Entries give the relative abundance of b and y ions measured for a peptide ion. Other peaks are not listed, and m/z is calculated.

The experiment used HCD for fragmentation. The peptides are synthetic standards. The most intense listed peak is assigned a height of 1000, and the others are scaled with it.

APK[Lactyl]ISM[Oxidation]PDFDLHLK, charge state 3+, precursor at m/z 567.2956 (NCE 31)
984.515 : 1000 [y8]
147.113 : 943 [y1]
772.435 : 748 [y6]
482.297 : 735 [b4]
369.213 : 598 [b3]
569.329 : 511 [b5]
397.256 : 485 [y3]
716.365 : 455 [b6]
887.462 : 426 [y7]
260.197 : 413 [y2]
625.367 : 369 [y5]
492.761 : 287 [y8(2+)]
169.097 : 254 [b2]
313.187 : 253 [y5(2+)]
285.168 : 234 [b5(2+)]
510.340 : 220 [y4]
444.235 : 143 [y7(2+)]
666.337 : 125 [y11(2+)]
566.279 : 73 [y9(2+)]
928.444 : 69 [b8]
766.395 : 59 [y12(2+)]
1075.513 : 53 [b9]
1218.582 : 53 [y10]
255.674 : 44 [y4(2+)]
386.721 : 39 [y6(2+)]
1303.624 : 10 [b11]

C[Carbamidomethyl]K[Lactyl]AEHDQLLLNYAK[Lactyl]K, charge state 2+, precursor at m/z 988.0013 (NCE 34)
347.229 : 1000 [y2]
147.113 : 520 [y1]
418.266 : 419 [y3]
581.329 : 313 [y4]
695.372 : 285 [y5]

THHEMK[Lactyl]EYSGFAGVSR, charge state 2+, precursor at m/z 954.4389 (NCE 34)
239.114 : 1000 [b2]
836.372 : 792 [b6]
175.119 : 683 [y1]
943.463 : 438 [y9]
376.173 : 391 [b3]
1272.622 : 252 [y11]
1532.705 : 245 [y13]
1072.506 : 239 [y10]
262.151 : 168 [y2]

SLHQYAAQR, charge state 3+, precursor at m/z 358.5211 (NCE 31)
374.215 : 1000 [y3]
175.119 : 370 [y1]
445.252 : 324 [y4]
303.178 : 321 [y2]
437.220 : 176 [y7(2+)]
466.241 : 146 [b4]
629.304 : 118 [b5]
338.182 : 111 [b3]
608.315 : 76 [y5]
350.674 : 66 [b6(2+)]
493.762 : 49 [y8(2+)]
187.611 : 45 [y3(2+)]
700.341 : 44 [b6]
736.374 : 40 [y6]
315.156 : 33 [b5(2+)]
223.130 : 26 [y4(2+)]
201.123 : 24 [b2]
771.378 : 11 [b7]
233.624 : 7 [b4(2+)]
450.222 : 7 [b8(2+)]
368.690 : 1 [y6(2+)]
873.433 : 1 [y7]
152.092 : 1 [y2(2+)]

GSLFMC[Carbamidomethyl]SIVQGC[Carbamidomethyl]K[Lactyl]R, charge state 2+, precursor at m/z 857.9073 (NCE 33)
175.119 : 1000 [y1]
1457.670 : 944 [y11]
258.145 : 169 [b3]
896.400 : 126 [b8]
405.213 : 87 [b4]
145.061 : 57 [b2]

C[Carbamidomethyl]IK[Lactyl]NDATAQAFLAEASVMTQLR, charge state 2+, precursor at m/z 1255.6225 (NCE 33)
175.119 : 1000 [y1]
1862.895 : 373 [b17]
1112.025 : 174 [b20(2+)]
931.951 : 168 [b17(2+)]
1993.936 : 152 [b18]
997.471 : 137 [b18(2+)]
905.487 : 133 [y8]
1105.567 : 124 [y10]
1365.719 : 104 [y12]
648.350 : 102 [y5]
1436.757 : 100 [y13]
1218.651 : 75 [y11]
517.309 : 74 [y4]
1034.530 : 70 [y9]
1736.900 : 60 [y16]
834.450 : 57 [y7]
288.203 : 51 [y2]

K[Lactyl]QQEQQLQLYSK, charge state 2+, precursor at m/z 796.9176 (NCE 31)
329.182 : 1000 [b2]
234.145 : 453 [y2]
510.292 : 297 [y4]
147.113 : 296 [y1]
397.208 : 289 [y3]
457.241 : 272 [b3]
751.435 : 229 [y6]
714.342 : 226 [b5]
638.351 : 98 [y5]
1136.595 : 93 [y9]
376.221 : 72 [y6(2+)]
1007.552 : 60 [y8]
955.484 : 51 [b7]
842.400 : 18 [b6]

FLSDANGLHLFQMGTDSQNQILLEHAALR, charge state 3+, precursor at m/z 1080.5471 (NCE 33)
922.547 : 1000 [y8]
809.463 : 543 [y7]
1035.631 : 502 [y9]
696.379 : 500 [y6]
567.336 : 459 [y5]
175.119 : 312 [y1]
1277.732 : 251 [y11]
955.463 : 242 [b9]
1163.690 : 199 [y10]
430.277 : 189 [y4]
1343.674 : 177 [b12]
261.160 : 162 [b2]
359.240 : 133 [y3]
1068.547 : 132 [b10]
1215.616 : 129 [b11]
1492.823 : 95 [y13]
288.203 : 86 [y2]
1474.715 : 73 [b13]
746.915 : 55 [y13(2+)]
1405.791 : 55 [y12]
1211.618 : 54 [y21(2+)]
284.172 : 52 [y5(2+)]
461.777 : 50 [y8(2+)]
1765.919 : 50 [y16]
1103.005 : 48 [b20(2+)]
639.370 : 46 [y11(2+)]
1747.811 : 39 [b16]
1531.736 : 37 [b14]
348.192 : 34 [b3]
405.235 : 34 [y7(2+)]
1896.960 : 34 [y17]
463.219 : 29 [b4]
1962.901 : 28 [b18]
648.299 : 26 [b6]

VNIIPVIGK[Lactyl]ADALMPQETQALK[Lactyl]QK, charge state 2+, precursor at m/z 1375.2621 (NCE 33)
214.119 : 1000 [b2]
1242.669 : 724 [y10]
327.203 : 626 [b3]
1373.709 : 171 [y11]
475.287 : 159 [y3]
1672.857 : 118 [y14]
1557.830 : 99 [y13]
888.515 : 93 [y7]
588.372 : 89 [y4]
636.408 : 76 [b6]
1743.895 : 69 [y15]
787.467 : 66 [y6]
659.409 : 65 [y5]
440.287 : 63 [b4]
147.113 : 43 [y1]
1017.557 : 37 [y8]
537.340 : 35 [b5]

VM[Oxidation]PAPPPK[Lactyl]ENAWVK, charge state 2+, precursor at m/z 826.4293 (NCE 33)
1237.658 : 1000 [y10]
619.332 : 666 [y10(2+)]
247.111 : 429 [b2]
1140.605 : 395 [y9]
570.806 : 344 [y9(2+)]
1043.552 : 244 [y8]
1405.747 : 174 [y12]
415.201 : 141 [b4]
147.113 : 129 [y1]
522.280 : 77 [y8(2+)]
344.164 : 65 [b3]
246.181 : 51 [y2]
1149.561 : 40 [b10]
1308.695 : 38 [y11]
617.341 : 34 [y5]
432.261 : 30 [y3]
746.383 : 27 [y6]
503.298 : 18 [y4]
512.254 : 17 [b5]
946.499 : 13 [y7]
654.851 : 12 [y11(2+)]
703.377 : 9 [y12(2+)]

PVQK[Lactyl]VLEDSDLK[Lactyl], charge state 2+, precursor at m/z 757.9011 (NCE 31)
891.431 : 1000 [y7]
197.128 : 988 [b2]
325.187 : 830 [b3]
525.303 : 752 [b4]
990.499 : 610 [y8]
1318.674 : 385 [y10]
624.372 : 373 [b5]
778.346 : 248 [y6]
659.840 : 196 [y10(2+)]
1190.615 : 178 [y9]
1417.742 : 115 [y11]
709.375 : 88 [y11(2+)]
737.456 : 83 [b6]
219.134 : 53 [y1]
447.245 : 46 [y3]
1068.557 : 40 [b9]

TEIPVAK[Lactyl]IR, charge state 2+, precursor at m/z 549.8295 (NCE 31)
755.477 : 1000 [y6]
231.098 : 861 [b2]
378.242 : 393 [y6(2+)]
175.119 : 201 [y1]
559.356 : 154 [y4]
658.425 : 114 [y5]
868.561 : 75 [y7]
344.182 : 58 [b3]
488.319 : 48 [y3]
434.784 : 47 [y7(2+)]
288.203 : 47 [y2]
811.456 : 4 [b7]
997.604 : 3 [y8]

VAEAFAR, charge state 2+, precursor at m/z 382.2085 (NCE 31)
593.304 : 1000 [y5]
664.341 : 794 [y6]
171.113 : 474 [b2]
464.262 : 426 [y4]
175.119 : 166 [y1]
393.224 : 156 [y3]
246.156 : 96 [y2]
300.155 : 44 [b3]
332.674 : 12 [y6(2+)]
297.156 : 8 [y5(2+)]
371.193 : 8 [b4]
589.298 : 2 [b6]

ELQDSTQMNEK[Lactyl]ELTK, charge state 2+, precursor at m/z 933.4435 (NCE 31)
1064.529 : 1000 [y8]
147.113 : 776 [y1]
868.922 : 589 [y14(2+)]
361.245 : 533 [y3]
490.287 : 490 [y4]
1192.588 : 347 [y9]
1380.667 : 345 [y11]
243.134 : 323 [b2]
1293.635 : 307 [y10]
819.446 : 290 [y6]
573.251 : 274 [b5]
486.219 : 220 [b4]
467.248 : 174 [y7(2+)]
1495.694 : 174 [y12]
248.160 : 120 [y2]
690.403 : 38 [y5]
860.391 : 27 [b14(2+)]